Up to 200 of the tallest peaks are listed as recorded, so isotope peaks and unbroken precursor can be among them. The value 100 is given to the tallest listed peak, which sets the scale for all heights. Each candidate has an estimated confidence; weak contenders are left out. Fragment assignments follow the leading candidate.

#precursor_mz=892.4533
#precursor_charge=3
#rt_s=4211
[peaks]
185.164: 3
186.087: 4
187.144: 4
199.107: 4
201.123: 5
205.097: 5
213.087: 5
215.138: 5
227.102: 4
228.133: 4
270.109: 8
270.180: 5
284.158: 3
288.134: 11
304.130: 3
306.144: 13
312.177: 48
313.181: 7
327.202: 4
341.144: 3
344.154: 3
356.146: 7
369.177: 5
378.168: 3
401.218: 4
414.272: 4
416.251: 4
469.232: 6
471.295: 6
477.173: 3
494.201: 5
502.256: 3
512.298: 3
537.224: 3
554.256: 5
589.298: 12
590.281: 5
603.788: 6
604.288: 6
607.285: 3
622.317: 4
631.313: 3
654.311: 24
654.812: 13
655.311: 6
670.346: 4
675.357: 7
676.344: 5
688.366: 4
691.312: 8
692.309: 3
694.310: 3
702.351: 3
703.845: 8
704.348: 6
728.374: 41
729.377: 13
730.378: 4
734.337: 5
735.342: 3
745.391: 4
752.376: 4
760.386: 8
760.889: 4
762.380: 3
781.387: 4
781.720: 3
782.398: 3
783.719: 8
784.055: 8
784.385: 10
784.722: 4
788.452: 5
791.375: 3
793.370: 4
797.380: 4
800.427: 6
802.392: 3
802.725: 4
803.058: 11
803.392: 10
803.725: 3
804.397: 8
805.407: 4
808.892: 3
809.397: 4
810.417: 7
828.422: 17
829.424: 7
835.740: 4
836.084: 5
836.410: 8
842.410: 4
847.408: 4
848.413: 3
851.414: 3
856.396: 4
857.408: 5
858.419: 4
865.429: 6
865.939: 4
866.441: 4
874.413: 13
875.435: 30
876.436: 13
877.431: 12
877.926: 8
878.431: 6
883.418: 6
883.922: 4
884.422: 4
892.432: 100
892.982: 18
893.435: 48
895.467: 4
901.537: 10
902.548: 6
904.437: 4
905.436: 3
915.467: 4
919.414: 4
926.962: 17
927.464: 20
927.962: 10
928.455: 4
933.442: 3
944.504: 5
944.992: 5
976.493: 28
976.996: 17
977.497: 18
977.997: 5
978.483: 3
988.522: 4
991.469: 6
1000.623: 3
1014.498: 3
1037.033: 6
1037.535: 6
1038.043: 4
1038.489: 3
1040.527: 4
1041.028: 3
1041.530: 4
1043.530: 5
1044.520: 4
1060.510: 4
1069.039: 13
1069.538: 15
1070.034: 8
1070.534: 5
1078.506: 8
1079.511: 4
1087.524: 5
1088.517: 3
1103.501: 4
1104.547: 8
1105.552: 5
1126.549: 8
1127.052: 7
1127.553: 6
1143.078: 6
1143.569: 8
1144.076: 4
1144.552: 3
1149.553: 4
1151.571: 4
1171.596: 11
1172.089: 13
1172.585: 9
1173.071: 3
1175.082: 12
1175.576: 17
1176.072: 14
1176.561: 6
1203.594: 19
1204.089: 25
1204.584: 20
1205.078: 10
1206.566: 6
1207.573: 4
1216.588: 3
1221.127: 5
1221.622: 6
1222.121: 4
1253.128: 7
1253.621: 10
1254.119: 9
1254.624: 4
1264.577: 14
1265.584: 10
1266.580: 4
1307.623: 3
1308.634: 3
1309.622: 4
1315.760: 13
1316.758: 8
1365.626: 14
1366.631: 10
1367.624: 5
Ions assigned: {"205.097": "y3-H2O++", "270.109": "int. GPD", "270.180": "b3", "312.177": "y2", "313.181": "y2 iso1", "327.202": "b4", "369.177": "int. VGPD", "691.312": "y5", "692.309": "y5 iso1", "802.725": "y21+++", "803.058": "y21+++ iso1", "803.392": "y21+++ iso2", "803.725": "y21+++ iso3", "875.435": "y7", "876.436": "y7 iso1", "926.962": "y15++", "927.464": "y15++ iso1", "927.962": "y15++ iso2", "976.493": "y16++", "976.996": "y16++ iso1", "977.497": "y16++ iso2", "977.997": "y16++ iso3", "988.522": "y8", "1037.033": "y18-CH4SO++", "1037.535": "y18-CH4SO++ iso1", "1038.043": "y18-CH4SO++ iso2", "1040.527": "y17++", "1041.028": "y17++ iso1", "1041.530": "y17++ iso2", "1043.530": "b20++", "1060.510": "y18-NH3++", "1069.039": "y18++", "1069.538": "y18++ iso1", "1070.034": "y18++ iso2", "1070.534": "y18++ iso3", "1126.549": "y19++", "1127.052": "y19++ iso1", "1127.553": "y19++ iso2", "1143.078": "y20-CH4SO++", "1151.571": "y9", "1175.082": "y20++", "1175.576": "y20++ iso1", "1176.072": "y20++ iso2", "1203.594": "y21++", "1204.089": "y21++ iso1", "1204.584": "y21++ iso2", "1205.078": "y21++ iso3", "1221.127": "y22-CH4SO++", "1221.622": "y22-CH4SO++ iso1", "1222.121": "y22-CH4SO++ iso2", "1253.128": "y22++", "1253.621": "y22++ iso1", "1254.119": "y22++ iso2", "1254.624": "y22++ iso3"}
Ranking:
  AVVGPDGQVVARPMM[+15.9949]YLALTYDHR (60%)
  AVVGPDGQVVARPM[+15.9949]MYLALTYDHR (40%)
Protein: Dihydrolipoamide acetyltransferase component of pyruvate dehydrogenase complex (Esi_0073_0036, D7G687); Taxon: Ectocarpus siliculosus; Observed mass: 2674.338 Da

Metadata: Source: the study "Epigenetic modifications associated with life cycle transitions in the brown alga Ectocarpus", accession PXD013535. Species: Ectocarpus siliculosus. Sample details: strain: Ec32; material: histones from isolated nuclei; extract: acid-extracted histones, SDS-PAGE gel band, protease digest. The protein sample was treated with trypsin for digestion. Recorded with HCD fragmentation (instrument: Q Exactive HF-X).